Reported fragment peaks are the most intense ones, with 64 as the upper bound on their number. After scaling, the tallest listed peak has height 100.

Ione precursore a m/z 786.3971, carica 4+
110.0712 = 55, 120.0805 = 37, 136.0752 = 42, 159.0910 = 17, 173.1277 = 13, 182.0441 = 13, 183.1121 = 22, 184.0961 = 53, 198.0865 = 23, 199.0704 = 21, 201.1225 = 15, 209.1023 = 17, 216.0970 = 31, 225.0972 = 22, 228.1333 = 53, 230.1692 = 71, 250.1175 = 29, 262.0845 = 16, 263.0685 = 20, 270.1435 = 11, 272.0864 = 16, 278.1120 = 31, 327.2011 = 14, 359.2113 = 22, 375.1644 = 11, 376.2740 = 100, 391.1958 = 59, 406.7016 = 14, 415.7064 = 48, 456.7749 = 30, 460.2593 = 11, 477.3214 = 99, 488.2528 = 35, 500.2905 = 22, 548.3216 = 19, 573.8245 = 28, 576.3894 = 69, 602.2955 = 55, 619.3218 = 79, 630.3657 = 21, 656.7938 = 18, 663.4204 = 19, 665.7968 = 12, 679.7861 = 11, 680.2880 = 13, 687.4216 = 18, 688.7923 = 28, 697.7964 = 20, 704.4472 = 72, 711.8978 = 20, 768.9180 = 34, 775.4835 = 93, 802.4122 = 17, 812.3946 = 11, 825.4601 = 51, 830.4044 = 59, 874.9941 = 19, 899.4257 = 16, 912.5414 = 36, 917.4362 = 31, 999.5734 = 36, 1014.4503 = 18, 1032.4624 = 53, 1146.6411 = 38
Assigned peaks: 376.2740 -> y1 +K[TMT6plex]; 477.3214 -> y2 +T; 576.3894 -> y3 +V; 704.4472 -> y4 +Q; 775.4835 -> y5 +A; 912.5414 -> y6 +H; 456.7749 -> y6++; 999.5734 -> y7 +S; 500.2905 -> y7++; 1146.6411 -> y8 +F; 573.8245 -> y8++; 630.3657 -> y9++ +I; 711.8978 -> y10++ +Y; 768.9180 -> y11++ +N; 825.4601 -> y12++ +L; 874.9941 -> y13++ +V; 359.2113 -> b1 +[TMT6plex]-E; 488.2528 -> b2 +E; 602.2955 -> b3 +N; 830.4044 -> b4 +K[Succinyl]; 415.7064 -> b4++; 917.4362 -> b5 +S; 1032.4624 -> b6 +D; 697.7964 -> b9++ +M[Oxidation]NT; 687.4216 -> y4-NH3; 812.3946 -> b4-H2O; 406.7016 -> b4-H2O++; 899.4257 -> b5-H2O; 1014.4503 -> b6-H2O; 688.7923 -> b9-H2O++; 460.2593 -> a2; 802.4122 -> a4; 173.1277 -> TV-CO internal; 183.1121 -> TV-H2O internal; 198.0865 -> NT-H2O internal; 201.1225 -> TV internal; 209.1023 -> HA internal; 216.0970 -> NT internal; 225.0972 -> SH internal; 228.1333 -> LN internal; 250.1175 -> NY-CO internal; 262.0845 -> M[Oxidation]N internal; 263.0685 -> DM[Oxidation] internal; 278.1120 -> NY internal; 327.2011 -> VLN internal; 391.1958 -> LNY internal; 110.0712 -> imm. H; 120.0805 -> imm. F; 136.0752 -> imm. Y; 230.1692 -> tag ion
Ranking:
1. [TMT6plex]-EENK[Succinyl]SDM[Oxidation]NTVLNYIFSHAQVTK[TMT6plex] (confidence 90%)
Mods: a TMT 6/10/11-plex tag on the N-terminus, succinylation on K4, oxidation on M7 and a TMT 6/10/11-plex tag on K22 | Theoretical neutral mass: 3141.5694 Da | Precursor error: -3.2 ppm | Matched intensity: 85% | Bond coverage: 19 of 21 | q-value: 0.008 | Protein: Acetyl-CoA carboxylase 1 (Acaca, Q5SWU9) | Measured neutral mass: 3141.559 Da

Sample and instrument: The sample comes from Mus musculus. Recorded for this sample: material: CD4+ T cell blasts; extract: streptavidin affinity purification; mixed: p110δ-AviTag vs control pull-down, unstimulated vs TCR-stimulated. Protein cleavage by trypsin. Which instrument and fragmentation? Q Exactive Plus and HCD.